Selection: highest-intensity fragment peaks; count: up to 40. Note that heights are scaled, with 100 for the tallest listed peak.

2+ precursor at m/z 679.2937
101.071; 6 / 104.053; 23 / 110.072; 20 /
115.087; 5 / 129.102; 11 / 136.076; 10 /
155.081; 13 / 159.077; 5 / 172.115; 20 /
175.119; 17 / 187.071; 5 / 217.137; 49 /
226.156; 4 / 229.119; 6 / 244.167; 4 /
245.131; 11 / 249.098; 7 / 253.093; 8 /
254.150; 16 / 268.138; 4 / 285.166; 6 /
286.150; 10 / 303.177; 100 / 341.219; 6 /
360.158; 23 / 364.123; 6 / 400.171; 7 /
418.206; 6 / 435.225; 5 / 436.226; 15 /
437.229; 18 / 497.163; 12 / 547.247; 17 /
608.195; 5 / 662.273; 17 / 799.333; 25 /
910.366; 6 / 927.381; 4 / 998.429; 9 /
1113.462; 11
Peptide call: MLDAQHDEDQR [confident]
Mods: none
Elemental formula: C53H84N18O22S
Calculated monoisotopic mass: 1356.5728 Da
Precursor mass error: +0.0 ppm
Share of listed intensity explained: 72%
Taxon: Drosophila melanogaster
Order not shown by the fragments: M1-L2, A4-Q5
Ions assigned: y1 +R at 175.119, y2 +Q at 303.177, y3 +D at 418.206, y4 +E at 547.247, y5 +D at 662.273, y6 +H at 799.333, y6²⁺ at 400.171, y8 +AQ at 998.429, y9 +D at 1113.462, b2 +ML at 245.131, b3 +D at 360.158, y2-H2O at 285.166, y2-NH3 at 286.150, y7-NH3 at 910.366, a2 at 217.137, int(DA-CO) at 159.077, int(DA) at 187.071, int(LD) at 229.119, int(HD) at 253.093, int(HDED) at 497.163, Q immonium at 101.071, M immonium at 104.053, H immonium at 110.072

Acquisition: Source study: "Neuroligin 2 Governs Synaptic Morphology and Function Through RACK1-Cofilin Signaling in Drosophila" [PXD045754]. The biological source of the sample is Drosophila melanogaster. Sample details: extract: affinity pull-down. The sample was digested using trypsin. Acquisition details: instrument Q Exactive, fragmentation HCD.